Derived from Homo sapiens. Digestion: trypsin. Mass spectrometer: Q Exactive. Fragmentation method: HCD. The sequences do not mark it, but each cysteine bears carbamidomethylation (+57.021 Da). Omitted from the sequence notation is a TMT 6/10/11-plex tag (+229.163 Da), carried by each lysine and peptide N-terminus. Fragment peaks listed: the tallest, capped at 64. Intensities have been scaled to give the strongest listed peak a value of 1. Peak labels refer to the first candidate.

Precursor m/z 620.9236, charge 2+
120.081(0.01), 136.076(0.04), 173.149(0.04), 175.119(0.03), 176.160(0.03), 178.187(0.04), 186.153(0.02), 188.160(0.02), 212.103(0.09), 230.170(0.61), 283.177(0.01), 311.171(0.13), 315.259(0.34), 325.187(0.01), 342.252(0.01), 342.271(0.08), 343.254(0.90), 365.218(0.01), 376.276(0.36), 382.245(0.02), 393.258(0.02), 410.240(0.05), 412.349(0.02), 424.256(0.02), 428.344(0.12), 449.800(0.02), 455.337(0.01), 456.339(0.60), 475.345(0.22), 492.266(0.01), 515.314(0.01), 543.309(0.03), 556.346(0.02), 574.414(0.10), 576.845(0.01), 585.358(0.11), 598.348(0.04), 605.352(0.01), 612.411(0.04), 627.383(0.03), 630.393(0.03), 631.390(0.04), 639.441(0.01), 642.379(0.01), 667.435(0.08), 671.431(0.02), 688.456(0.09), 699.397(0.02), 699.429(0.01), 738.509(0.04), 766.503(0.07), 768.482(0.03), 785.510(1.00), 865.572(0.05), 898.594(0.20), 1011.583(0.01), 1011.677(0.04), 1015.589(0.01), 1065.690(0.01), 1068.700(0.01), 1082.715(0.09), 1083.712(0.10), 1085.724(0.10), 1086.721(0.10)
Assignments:
376.276	y1 +K
475.345	y2 +V
574.414	y3 +V
688.456	y4 +N
785.510	y5 +P
393.258	y5++
898.594	y6 +I
449.800	y6++
343.254	b1 +I
456.339	b2 +I
667.435	b4 +PN
766.503	b5 +V
865.572	b6 +V
671.431	y4-NH3
768.482	y5-NH3
315.259	a1
428.344	a2
639.441	a4
738.509	a5
612.411	parent-NH3++
212.103	internal-PN
311.171	internal-PNV
325.187	internal-IPN
410.240	internal-PNVV
424.256	internal-IPNV
230.170	intact tag
Peptide call: IIPNVVK
Match confidence: secure
Modifications: only the fixed ones | Molecular formula: C53[13C]8H107N11[15N]2O13 | Monoisotopic mass: 1239.8320 Da | Intensity explained: 80% | Cleavages seen: 6 of 6 | Peptide ends: one end was not made by the enzyme | Order not fixed by the main ion series: none